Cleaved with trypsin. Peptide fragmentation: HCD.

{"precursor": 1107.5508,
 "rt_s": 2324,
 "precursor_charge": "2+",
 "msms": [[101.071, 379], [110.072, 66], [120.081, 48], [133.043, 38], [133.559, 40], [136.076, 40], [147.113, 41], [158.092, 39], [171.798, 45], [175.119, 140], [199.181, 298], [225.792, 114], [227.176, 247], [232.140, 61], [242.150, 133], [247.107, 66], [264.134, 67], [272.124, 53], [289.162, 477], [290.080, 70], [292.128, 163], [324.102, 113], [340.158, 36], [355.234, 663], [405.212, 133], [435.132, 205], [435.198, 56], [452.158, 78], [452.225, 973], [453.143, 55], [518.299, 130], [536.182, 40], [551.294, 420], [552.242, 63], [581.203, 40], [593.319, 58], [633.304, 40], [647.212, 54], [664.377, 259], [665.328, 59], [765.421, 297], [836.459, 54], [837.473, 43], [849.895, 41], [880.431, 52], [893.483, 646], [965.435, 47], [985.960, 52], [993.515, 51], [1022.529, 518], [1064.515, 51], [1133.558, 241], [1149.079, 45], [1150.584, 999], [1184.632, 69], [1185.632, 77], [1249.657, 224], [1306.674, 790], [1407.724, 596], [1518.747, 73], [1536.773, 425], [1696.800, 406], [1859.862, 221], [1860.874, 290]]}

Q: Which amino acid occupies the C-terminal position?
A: Arginine [R].

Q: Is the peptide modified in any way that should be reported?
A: Yes - carbamidomethylation on C5.

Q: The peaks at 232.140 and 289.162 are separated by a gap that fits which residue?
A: They sit 57.022 apart, and that matches glycine (G) (residue mass 57.021).

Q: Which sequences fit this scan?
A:
1. LLQYC(+57.02)ETGVQEGATLVYGGR - 99%

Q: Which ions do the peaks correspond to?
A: 101.071 (imm(Q)), 133.043 (imm(C(cam))), 136.076 (imm(Y)), 158.092 (y1-NH3), 175.119 (y1), 199.181 (a2), 227.176 (b2), 232.140 (y2), 242.150 (int(LQ)), 264.134 (int(QY-CO)), 289.162 (y3), 290.080 (int(C(+57.02)E)), 292.128 (int(QY)), 324.102 (int(YC(+57.02))), 355.234 (b3), 405.212 (int(LQY)), 435.132 (int(YC(+57.02)E-H2O)), 435.198 (y4-NH3), 452.158 (int(QYC(+57.02))), 452.225 (y4), 453.143 (int(YC(+57.02)E)), 518.299 (b4), 551.294 (y5), 581.203 (int(QYC(+57.02)E)), 664.377 (y6), 765.421 (y7), 836.459 (y8), 893.483 (y9), 965.435 (b8), 985.960 (y18-NH3 2+), 1022.529 (y10), 1064.515 (b9), 1133.558 (y11-NH3), 1150.584 (y11), 1249.657 (y12), 1306.674 (y13), 1407.724 (y14), 1518.747 (y15-H2O), 1536.773 (y15), 1696.800 (y16), 1859.862 (y17), 1860.874 (y17 isotope)

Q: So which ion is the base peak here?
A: Ion: y11. m/z: 1150.584. Corresponds to the last 11 residues (QEGATLVYGGR), charge 1+.

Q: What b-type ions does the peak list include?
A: b2, b3, b4, b8 and b9.

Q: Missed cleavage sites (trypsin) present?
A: Missed sites: 0.